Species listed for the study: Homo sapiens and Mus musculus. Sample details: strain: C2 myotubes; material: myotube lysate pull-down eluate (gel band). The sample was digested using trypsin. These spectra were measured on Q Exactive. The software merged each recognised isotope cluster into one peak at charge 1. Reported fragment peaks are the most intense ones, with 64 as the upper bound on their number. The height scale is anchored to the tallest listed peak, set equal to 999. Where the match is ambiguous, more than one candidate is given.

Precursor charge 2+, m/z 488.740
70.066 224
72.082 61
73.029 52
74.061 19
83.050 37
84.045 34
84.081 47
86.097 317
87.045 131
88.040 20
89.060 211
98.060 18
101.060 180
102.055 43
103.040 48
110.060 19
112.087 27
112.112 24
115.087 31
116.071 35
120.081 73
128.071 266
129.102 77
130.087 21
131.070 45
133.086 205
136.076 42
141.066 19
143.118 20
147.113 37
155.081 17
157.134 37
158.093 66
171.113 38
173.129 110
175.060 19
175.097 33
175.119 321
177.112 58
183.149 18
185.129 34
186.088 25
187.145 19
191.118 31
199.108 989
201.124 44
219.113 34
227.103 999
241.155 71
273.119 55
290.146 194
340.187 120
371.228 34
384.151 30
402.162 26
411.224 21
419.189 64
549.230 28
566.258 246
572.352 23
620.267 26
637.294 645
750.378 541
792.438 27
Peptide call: [+26.0157]-AEIAFEDR, strong
Share of listed intensity explained: 70%; Bonds covered: 7 of 7
Peak annotations: 70.066 a1+, 84.045 imm(E-H2O), 86.097 imm(L/I), 88.040 imm(D), 98.060 b1+, 102.055 imm(E), 112.087 imm(R-NH3), 120.081 imm(F), 157.134 internal IA-CO, 158.093 y1-NH3+, 175.119 y1+, 185.129 internal IA, 191.118 internal AF-CO, 199.108 a2+, 219.113 internal AF, 227.103 b2+, 273.119 y2-NH3+, 290.146 y2+, 340.187 b3+, 402.162 y3-NH3+, 411.224 b4+, 419.189 y3+, 549.230 y4-NH3+, 566.258 y4+, 620.267 y5-NH3+, 637.294 y5+, 750.378 y6+